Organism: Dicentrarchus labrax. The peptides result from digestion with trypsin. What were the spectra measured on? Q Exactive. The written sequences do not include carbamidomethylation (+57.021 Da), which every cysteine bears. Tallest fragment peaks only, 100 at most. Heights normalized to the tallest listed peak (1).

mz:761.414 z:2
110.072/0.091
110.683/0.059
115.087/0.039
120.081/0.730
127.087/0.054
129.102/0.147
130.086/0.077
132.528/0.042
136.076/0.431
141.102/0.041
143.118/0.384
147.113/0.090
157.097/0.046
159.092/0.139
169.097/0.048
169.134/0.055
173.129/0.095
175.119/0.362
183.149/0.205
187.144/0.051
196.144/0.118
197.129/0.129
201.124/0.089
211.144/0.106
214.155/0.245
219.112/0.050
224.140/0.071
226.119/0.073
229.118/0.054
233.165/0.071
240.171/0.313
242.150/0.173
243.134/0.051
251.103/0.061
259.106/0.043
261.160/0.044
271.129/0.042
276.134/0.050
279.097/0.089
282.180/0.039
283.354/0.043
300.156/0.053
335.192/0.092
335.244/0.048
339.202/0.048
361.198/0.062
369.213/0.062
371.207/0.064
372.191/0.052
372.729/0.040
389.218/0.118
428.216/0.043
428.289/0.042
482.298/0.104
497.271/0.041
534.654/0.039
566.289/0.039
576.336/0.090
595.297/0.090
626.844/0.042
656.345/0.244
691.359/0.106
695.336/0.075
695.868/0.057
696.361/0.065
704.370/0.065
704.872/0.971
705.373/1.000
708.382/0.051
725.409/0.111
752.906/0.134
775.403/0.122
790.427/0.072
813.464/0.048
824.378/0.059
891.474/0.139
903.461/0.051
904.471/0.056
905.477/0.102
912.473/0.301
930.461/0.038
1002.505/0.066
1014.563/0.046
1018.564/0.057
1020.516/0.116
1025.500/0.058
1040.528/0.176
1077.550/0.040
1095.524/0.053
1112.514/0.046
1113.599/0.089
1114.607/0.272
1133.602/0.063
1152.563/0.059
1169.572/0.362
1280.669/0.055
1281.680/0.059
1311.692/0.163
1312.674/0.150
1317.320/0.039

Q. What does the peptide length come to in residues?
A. A total of 13 residues.

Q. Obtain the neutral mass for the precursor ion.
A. Multiplying (m/z − 1.00728) by 2 gives a neutral mass of 1520.813 Da.

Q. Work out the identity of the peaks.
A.
y(1) +K 147.113
y(3) +ST 335.192
y(5) +LQ 576.336
y(6) +D 691.359
y(7) +V 790.427
y(8) +T 891.474
y(9) +E 1020.516
y(10) +L 1133.602
y(11) +F 1280.669
b(2) +QL 242.150
b(3) +F 389.218
y(1)-H2O 129.102
y(1)-NH3 130.086
y(9)-H2O 1002.505
b(2)-H2O 224.140
b(3)-H2O 371.207
b(3)-NH3 372.191
a(2) 214.155
precursor-NH3++ 752.906
imm. F 120.081
y(11) 13C 1281.680

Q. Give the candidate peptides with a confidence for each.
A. QLFLETVDLQSTK
Probability correct: 0.99
Could also be: none close

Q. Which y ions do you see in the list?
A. y1, y3, y5, y6, y7, y8, y9, y10 and y11.